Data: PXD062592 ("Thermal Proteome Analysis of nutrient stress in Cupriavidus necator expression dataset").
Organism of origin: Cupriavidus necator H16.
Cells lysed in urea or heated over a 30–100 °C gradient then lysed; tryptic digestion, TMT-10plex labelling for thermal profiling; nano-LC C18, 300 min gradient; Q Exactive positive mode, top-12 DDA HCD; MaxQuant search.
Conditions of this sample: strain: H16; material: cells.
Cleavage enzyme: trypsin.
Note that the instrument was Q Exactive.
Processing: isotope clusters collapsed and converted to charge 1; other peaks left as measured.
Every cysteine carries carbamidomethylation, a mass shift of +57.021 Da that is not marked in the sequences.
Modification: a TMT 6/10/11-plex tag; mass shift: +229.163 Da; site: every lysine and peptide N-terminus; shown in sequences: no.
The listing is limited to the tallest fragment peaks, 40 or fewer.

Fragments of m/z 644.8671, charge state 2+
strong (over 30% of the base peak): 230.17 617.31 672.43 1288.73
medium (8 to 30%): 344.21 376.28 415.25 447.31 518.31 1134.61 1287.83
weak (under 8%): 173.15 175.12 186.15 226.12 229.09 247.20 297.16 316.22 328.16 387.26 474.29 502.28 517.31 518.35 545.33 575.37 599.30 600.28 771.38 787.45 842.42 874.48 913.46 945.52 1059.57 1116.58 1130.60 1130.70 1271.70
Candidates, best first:
1) NASDPGAAK (prob. 0.99)
Mods: only the fixed ones | Error: +0.6 ppm | Intensity explained: 80% | Cleavages seen: 8 of 8 | Protein match: Periplasmic nitrate reductase (napA, P39185) | Order not shown by the fragments: none
Fragment matches: precursor (1288.73) | y5 (672.43) | b4 (617.31) | cleaved tag (230.17) | b1 (344.21) | y1 (376.28) | y2 (447.31) | b2 (415.25) | b3 (502.28) | a2 (387.26) | b7 (842.42) | a1 (316.22) | y4 (575.37) | y7 (874.48) | b8 (913.46) | y3 (518.35) | int PGA (226.12) | y8 (945.52) | y6 (787.45) | b4-NH3 (600.28) | b4-H2O (599.30) | int PGAA (297.16) | a3 (474.29) | b6 (771.38)